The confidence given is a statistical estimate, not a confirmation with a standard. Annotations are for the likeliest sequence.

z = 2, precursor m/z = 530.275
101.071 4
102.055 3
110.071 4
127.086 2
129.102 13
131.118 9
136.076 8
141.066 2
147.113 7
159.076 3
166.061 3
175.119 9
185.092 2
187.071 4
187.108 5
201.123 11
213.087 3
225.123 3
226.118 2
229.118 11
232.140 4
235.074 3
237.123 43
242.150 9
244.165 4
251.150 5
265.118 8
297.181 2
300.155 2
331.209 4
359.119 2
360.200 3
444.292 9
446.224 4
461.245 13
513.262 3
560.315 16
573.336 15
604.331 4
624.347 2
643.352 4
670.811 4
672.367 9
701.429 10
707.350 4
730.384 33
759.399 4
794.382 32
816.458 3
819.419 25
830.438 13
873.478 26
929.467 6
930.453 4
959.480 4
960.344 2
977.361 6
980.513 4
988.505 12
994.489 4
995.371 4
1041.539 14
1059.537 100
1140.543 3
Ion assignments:
y1	175.119
y2	232.140
y3	331.209
y4	444.292
y5	573.336
y6	701.429
y7	816.458
y8	873.478
y9	988.505
b2	187.071
b4	359.119
a2	159.076
prec	1059.537
imm. E	102.055
Leading candidate: ADGDKELVGR (confidence 99%)
Molecular formula: C43H74N14O17 | Calculated mass: 1058.5356 Da | Cleavages seen: 9 of 9 | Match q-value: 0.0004 | Order taken from the database: none

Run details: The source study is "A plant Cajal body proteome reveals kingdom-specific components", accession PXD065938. This sample is of Nicotiana benthamiana origin. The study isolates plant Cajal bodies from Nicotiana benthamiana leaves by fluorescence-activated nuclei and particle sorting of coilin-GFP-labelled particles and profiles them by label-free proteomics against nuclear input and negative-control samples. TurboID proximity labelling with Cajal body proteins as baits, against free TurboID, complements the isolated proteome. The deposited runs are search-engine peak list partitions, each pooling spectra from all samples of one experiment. Experimental condition: material: leaf nuclear fractions and isolated Cajal bodies; extract: fluorescence-activated sorted nuclei and particles, crosslink reversed; method: label-free, Orbitrap Exploris 480, top20 HCD; pooled peak list. Protease: trypsin. Fragment m/z values are singly charged equivalents where a charge could be assigned, and as recorded otherwise.